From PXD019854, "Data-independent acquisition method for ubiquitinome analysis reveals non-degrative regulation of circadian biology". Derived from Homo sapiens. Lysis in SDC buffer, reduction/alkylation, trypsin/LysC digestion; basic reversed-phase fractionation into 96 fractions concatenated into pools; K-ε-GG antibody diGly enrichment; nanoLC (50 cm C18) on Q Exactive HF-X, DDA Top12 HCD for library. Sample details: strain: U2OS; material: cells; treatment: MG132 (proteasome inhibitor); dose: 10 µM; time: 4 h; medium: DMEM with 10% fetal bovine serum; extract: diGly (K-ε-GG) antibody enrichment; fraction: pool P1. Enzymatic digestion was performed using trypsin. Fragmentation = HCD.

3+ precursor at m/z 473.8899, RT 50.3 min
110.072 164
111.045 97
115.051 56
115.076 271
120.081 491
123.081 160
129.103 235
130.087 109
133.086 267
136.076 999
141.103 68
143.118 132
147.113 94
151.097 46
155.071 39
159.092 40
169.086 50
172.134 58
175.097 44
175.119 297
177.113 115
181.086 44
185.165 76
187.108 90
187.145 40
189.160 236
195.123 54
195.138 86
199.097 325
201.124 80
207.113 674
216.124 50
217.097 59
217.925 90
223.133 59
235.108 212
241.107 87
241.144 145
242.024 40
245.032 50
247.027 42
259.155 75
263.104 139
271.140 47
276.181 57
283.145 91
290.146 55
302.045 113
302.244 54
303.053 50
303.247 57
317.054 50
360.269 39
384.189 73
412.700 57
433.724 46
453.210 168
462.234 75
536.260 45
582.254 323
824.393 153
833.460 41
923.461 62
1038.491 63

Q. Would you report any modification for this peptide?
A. Yep: a diglycine remnant of ubiquitin on K6.

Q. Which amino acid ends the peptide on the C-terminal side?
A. R (arginine).

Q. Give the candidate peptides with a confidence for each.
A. AYFDVK(+114.04)EYDR
Match confidence: firm, 99%

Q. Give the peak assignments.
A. 175.119 [y1] | 290.146 [y2] | 453.210 [y3] | 582.254 [y4] | 824.393 [y5] | 412.700 [y5^2] | 923.461 [y6] | 462.234 [y6^2] | 1038.491 [y7] | 235.108 [b2] | 217.097 [b2-H2O] | 207.113 [a2] | 263.104 [int FD] | 120.081 [imm. F] | 136.076 [imm. Y]

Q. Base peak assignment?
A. m/z 136.076 is imm. Y: the immonium ion of tyrosine.

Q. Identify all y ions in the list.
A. y1, y2, y3, y4, y5, y6 and y7.